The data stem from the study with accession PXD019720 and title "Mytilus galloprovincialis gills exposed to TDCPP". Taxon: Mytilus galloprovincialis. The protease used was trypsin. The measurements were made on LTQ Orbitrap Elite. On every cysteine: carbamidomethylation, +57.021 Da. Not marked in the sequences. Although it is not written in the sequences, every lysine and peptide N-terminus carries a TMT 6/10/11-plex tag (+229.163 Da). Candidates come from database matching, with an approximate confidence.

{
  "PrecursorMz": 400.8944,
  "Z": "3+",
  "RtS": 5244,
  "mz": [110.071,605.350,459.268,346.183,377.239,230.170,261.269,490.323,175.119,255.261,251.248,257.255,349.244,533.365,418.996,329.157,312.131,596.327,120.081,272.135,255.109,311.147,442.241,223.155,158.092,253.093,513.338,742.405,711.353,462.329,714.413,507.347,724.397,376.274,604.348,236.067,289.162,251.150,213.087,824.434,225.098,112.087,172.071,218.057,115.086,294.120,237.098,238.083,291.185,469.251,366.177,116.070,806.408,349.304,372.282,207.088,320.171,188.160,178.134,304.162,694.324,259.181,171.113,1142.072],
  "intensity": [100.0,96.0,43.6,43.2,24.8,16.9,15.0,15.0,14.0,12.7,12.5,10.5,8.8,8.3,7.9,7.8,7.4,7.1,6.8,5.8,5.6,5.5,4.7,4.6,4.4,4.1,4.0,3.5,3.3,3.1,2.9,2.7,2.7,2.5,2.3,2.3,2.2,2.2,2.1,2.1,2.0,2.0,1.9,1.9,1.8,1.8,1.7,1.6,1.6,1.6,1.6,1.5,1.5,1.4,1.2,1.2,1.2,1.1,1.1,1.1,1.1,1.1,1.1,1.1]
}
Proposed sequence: FLDHLGNR 0.99
Modifications: only the fixed ones; Molecular formula: C51[13C]4H86N15[15N]O14; Calculated monoisotopic mass: 1199.6614 Da; Bonds covered: 7 of 7; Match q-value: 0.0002; Observed mass: 1199.661 Da; Order not fixed by the main ion series: none
Identified fragments:
110.07 → Imm-H
112.09 → Imm-R-NH3
120.08 → Imm-F
158.09 → y_1-NH3
171.11 → internal LG
172.07 → internal GN
175.12 → y_1
223.16 → internal HL-CO
225.10 → internal DH-CO
230.17 → whole tag
251.15 → internal HL
253.09 → internal DH
272.14 → y_2-NH3
289.16 → y_2
329.16 → y_3-NH3
346.18 → y_3
349.24 → a_1
366.18 → internal LDH
377.24 → b_1
442.24 → y_4-NH3
459.27 → y_4
462.33 → a_2
490.32 → b_2
596.33 → y_5
605.35 → b_3
694.32 → y_6-NH3
711.35 → y_6
714.41 → a_4
724.40 → b_4-H2O
742.41 → b_4
824.43 → y_7